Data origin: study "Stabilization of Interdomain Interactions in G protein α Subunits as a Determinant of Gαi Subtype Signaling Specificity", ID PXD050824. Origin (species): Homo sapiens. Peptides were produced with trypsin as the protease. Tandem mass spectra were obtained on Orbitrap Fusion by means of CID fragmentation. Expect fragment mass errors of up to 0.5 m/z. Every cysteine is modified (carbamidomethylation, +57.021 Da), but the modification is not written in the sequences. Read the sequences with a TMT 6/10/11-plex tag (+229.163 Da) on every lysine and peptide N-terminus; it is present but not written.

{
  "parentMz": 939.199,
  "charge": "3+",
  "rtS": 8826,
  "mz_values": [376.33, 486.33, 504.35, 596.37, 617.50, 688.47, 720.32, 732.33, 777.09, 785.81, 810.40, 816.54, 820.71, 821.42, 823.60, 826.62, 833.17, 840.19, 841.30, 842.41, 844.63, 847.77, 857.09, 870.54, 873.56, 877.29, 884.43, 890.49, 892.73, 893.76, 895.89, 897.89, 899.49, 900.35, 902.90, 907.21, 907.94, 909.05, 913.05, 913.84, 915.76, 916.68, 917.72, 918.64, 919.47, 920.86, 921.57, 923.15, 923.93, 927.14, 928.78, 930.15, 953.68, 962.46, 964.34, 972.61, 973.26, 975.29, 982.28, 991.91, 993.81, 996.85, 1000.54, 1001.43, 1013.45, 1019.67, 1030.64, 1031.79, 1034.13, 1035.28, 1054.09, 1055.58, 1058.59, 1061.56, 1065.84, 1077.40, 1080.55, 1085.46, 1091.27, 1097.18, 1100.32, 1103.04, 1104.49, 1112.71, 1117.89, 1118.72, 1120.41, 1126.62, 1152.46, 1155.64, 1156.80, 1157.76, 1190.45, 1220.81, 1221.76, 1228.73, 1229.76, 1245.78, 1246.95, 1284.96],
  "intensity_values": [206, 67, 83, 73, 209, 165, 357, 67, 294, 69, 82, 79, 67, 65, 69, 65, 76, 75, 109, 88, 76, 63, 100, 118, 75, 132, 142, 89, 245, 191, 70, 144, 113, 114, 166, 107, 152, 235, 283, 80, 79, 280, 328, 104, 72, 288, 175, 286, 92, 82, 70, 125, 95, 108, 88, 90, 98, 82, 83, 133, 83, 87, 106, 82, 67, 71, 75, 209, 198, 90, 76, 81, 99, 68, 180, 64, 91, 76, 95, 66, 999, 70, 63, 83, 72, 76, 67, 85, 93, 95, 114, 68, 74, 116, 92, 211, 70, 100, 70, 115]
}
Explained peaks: 376.33 is y1 +K, 504.35 is y2 +Q, 617.50 is y3 +L, 688.47 is y4 +A, 917.72 is y6 +TQ, 1245.78 is y9 +QSI, 1058.59 is b8, 1228.73 is b10 +AV, 1100.32 is b19++, 1156.80 is b20++ +L, 486.33 is y2-H2O, 720.32 is b12-H2O++, 1091.27 is b19-H2O++, 1000.54 is b17++ or y16++, 918.64 is y6 isotope, 1229.76 is b10 isotope, 1246.95 is y9 isotope
Likeliest peptide: EEVAGTLEAVQTIQSITQALQK (0.99)
Chemical formula: C117[13C]8H213N29[15N]2O41 | Monoisotopic mass: 2814.5744 Da | Intensity explained: 27% | Bond coverage: 8 of 21 | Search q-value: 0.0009 | Precursor neutral mass: 2814.575 Da | Residues whose order the peaks leave open: E1-E8, A9-V10, Q11-I13, Q14-I16, T17-Q18